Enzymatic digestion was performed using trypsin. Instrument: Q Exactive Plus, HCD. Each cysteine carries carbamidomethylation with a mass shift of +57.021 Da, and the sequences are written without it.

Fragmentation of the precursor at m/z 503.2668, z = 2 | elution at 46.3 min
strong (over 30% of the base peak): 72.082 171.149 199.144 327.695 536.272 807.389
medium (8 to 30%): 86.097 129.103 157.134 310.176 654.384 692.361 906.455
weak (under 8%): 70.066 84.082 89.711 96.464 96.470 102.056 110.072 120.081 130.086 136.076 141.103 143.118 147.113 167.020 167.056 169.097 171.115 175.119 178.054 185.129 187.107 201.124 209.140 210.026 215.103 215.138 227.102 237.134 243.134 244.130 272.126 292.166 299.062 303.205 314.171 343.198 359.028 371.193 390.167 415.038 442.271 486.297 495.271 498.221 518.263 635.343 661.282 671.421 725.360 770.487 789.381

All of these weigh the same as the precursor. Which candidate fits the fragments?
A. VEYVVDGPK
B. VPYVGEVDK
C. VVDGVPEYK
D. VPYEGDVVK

Option C. Matched fragment ions of the b and y series: 2 for A, 2 for B, 10 for C and 3 for D.

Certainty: confident, 99%
Fragment annotation: immonium P at 70.066 | immonium V at 72.082 | immonium K-NH3 at 84.082 | immonium E at 102.056 | y1-H2O at 129.103 | y1-NH3 at 130.086 | immonium Y at 136.076 | y1 at 147.113 | a2 at 171.149 | int(VD-CO) at 187.107 | b2 at 199.144 | int(VD) at 215.103 | int(PE) at 227.102 | int(VDG) at 272.126 | y2-H2O at 292.166 | y2 at 310.176 | b3 at 314.171 | a4 at 343.198 | b4 at 371.193 | int(PEY) at 390.167 | y4-H2O at 518.263 | y4 at 536.272 | y5 at 635.343 | y6 at 692.361 | y7-H2O at 789.381 | y7 at 807.389 | y8 at 906.455